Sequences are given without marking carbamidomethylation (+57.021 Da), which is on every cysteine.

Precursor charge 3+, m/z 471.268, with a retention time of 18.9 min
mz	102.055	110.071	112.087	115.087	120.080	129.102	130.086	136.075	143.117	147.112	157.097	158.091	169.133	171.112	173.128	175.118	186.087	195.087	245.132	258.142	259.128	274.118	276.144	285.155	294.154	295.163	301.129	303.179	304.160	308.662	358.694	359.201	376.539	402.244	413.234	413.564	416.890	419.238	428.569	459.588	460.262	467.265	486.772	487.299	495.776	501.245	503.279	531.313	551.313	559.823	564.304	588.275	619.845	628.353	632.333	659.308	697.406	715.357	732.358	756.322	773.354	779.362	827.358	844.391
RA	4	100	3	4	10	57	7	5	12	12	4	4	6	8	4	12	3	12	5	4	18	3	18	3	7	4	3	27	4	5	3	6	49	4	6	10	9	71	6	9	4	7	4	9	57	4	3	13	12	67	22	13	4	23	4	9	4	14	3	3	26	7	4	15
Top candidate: GVHGSFLARPSRK (90%)
Mods: none; Elemental formula: C62H102N22O16; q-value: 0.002; Taxon: Homo sapiens; Residues the ladder does not order: G1-V2, S5-R9, P10-R12
Peak labels: 110.07 is immonium H, 112.09 is immonium R-NH3, 120.08 is immonium F, 129.10 is a2, 130.09 is y1-NH3, 147.11 is y1, 157.10 is b2, 276.14 is b3-H2O, 294.15 is b3, 419.24 is y11^3+, 487.30 is y4, 531.31 is y9^2+, 551.31 is y10-NH3^2+, 559.82 is y10^2+, 619.85 is y11-NH3^2+, 628.35 is y11^2+, 697.41 is y6-NH3

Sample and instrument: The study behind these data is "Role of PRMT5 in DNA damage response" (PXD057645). This one is from Homo sapiens. Recorded for this sample: treatment: untreated. Digestion enzyme: trypsin. Mass spectrometer Orbitrap Exploris 240, fragmentation HCD.